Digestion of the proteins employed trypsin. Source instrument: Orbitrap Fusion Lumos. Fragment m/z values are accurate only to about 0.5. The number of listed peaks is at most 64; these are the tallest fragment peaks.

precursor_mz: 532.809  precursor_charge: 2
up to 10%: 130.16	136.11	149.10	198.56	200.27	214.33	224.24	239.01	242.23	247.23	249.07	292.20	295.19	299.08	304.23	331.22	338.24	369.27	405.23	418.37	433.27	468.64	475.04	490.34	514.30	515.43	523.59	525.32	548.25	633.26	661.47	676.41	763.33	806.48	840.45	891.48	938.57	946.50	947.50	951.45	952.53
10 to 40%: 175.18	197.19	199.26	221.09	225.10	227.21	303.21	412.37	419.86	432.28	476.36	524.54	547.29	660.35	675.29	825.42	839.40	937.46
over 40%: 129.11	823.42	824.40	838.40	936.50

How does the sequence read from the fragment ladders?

Given a precursor m/z of 532.809 and a charge of 2+, the neutral mass equals 1063.603 Da.

With water plus a proton (19.018) as the starting point, the y ladder from the C-terminus reads:
y1 175.18: +156.16 = R
y2 303.21: +128.03 = K/Q
y3 432.28: +129.07 = E
y4 547.29: +115.01 = D
y5 660.35: +113.06 = L/I
y6 823.42: +163.07 = Y
y7 936.50: +113.08 = L/I
From the last y ion up to MH+: 128.11 = K/Q

The b ladder begins at 1.007 (a proton) and is read from the N-terminus:
b2 242.23: +241.22 = a gap that fits K/Q + L/I (order open)
b3 405.23: +163.00 = Y
b5 633.26: +228.03 = a gap that fits D + L/I, or E + V, or M + P, or N + N (order open)
From the last b ion to the whole peptide (MH+ - H2O): 413.34 = an open gap

The spectrum matches KIYLDEKR, whose calculated mass is 1063.603 Da. Telling L from I or K from Q takes more than these masses.

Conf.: 0.99
Annotation:
* 136.11 = imm. Y
* 175.18 = y1
* 214.33 = a2
* 224.24 = b2-H2O
* 225.10 = b2-NH3
* 242.23 = b2
* 303.21 = y2
* 405.23 = b3
* 412.37 = y6 2+
* 432.28 = y3
* 433.27 = y3 M+1
* 490.34 = a4
* 547.29 = y4
* 548.25 = y4 M+1
* 633.26 = b5
* 660.35 = y5
* 661.47 = y5 M+1
* 806.48 = y6-NH3
* 823.42 = y6
* 824.40 = y6 M+1
* 936.50 = y7
* 937.46 = y7 M+1